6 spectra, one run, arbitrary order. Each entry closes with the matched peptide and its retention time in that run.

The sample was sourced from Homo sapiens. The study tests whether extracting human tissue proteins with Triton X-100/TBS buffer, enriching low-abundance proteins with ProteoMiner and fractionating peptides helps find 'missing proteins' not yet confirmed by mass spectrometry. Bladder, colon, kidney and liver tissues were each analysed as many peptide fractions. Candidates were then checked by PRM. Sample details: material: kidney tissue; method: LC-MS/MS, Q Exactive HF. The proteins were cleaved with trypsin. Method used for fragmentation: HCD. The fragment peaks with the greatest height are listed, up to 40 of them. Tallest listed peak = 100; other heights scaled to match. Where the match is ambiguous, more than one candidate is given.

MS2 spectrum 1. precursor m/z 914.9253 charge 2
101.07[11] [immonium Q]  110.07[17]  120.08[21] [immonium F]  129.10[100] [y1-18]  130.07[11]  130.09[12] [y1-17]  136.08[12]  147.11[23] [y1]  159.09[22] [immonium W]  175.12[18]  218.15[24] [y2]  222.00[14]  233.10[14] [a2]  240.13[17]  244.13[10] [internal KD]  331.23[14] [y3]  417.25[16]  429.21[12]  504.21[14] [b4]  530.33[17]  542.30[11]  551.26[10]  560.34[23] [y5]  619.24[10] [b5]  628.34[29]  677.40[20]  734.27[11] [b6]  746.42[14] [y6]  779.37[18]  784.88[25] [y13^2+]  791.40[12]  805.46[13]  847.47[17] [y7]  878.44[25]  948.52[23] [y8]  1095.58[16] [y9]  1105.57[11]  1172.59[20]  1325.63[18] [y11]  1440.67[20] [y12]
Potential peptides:
  MEKDDDFTTWTQLAK - confident
Eluted at 66.2 min

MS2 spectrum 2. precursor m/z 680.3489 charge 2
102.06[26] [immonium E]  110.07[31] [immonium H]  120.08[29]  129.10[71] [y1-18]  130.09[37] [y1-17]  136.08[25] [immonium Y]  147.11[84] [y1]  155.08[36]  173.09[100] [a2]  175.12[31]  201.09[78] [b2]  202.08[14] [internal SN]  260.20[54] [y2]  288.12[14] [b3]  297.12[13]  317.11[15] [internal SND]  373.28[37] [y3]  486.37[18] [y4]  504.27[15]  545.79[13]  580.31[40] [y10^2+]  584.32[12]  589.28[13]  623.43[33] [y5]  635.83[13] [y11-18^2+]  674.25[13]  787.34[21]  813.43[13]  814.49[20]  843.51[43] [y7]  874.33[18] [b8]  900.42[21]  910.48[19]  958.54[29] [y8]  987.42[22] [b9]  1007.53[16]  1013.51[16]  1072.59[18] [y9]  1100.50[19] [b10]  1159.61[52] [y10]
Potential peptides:
  AESNDGYHIILK - confident
Eluted at 42.8 min

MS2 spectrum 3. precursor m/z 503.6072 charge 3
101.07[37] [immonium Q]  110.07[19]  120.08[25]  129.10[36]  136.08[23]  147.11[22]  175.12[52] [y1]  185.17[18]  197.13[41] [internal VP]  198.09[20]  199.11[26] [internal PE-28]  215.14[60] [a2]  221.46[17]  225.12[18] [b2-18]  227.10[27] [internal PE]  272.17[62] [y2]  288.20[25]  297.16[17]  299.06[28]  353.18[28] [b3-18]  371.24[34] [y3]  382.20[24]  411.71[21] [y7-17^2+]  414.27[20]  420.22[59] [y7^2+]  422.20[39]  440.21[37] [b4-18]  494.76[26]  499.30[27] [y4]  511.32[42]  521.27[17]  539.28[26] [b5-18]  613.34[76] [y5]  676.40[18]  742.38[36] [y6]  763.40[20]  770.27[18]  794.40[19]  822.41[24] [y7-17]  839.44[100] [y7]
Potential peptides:
  EIQSVLPENQVPR - confident
Eluted at 49.1 min

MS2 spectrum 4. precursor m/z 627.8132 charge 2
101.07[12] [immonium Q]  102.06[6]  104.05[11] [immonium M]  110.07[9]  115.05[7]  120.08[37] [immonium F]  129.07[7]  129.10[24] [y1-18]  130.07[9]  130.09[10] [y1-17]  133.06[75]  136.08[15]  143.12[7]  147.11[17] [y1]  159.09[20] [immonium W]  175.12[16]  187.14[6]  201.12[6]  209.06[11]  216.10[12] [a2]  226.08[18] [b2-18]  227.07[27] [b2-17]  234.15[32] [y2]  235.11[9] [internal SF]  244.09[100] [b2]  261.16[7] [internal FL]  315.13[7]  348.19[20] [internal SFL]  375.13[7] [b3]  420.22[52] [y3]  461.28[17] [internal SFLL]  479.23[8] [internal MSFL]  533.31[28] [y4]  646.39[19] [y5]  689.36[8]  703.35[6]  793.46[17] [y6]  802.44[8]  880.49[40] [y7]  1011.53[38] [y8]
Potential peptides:
  DQMSFLLWSK - confident
Eluted at 88.1 min

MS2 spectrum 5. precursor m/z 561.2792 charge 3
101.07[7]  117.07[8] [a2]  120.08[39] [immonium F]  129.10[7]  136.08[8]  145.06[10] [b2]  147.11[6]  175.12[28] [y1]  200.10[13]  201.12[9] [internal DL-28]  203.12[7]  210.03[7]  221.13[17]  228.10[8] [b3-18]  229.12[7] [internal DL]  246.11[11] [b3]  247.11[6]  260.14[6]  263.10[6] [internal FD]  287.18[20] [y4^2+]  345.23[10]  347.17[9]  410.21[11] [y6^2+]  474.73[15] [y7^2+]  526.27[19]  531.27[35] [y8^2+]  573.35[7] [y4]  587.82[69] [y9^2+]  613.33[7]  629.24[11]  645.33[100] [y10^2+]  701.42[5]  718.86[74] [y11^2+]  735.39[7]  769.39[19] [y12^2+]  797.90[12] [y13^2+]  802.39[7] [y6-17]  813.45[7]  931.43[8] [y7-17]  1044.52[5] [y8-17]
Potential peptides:
  SGTFDLLEMDRLER - confident
Eluted at 76.5 min

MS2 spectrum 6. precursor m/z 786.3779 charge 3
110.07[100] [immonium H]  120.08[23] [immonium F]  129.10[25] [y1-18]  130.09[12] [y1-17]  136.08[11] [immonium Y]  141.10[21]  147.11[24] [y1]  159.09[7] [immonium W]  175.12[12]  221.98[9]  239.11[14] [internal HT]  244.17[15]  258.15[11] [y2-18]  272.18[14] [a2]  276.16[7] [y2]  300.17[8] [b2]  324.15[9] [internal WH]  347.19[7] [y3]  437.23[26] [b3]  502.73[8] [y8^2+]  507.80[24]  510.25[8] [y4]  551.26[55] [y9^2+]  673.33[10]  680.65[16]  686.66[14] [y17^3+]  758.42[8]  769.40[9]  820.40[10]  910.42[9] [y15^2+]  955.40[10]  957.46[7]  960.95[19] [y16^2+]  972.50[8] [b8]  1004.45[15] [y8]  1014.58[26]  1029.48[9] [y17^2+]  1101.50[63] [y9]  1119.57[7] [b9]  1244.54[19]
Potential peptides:
  LWHTSTVFFHPPMHEYAEK - confident
Eluted at 62.0 min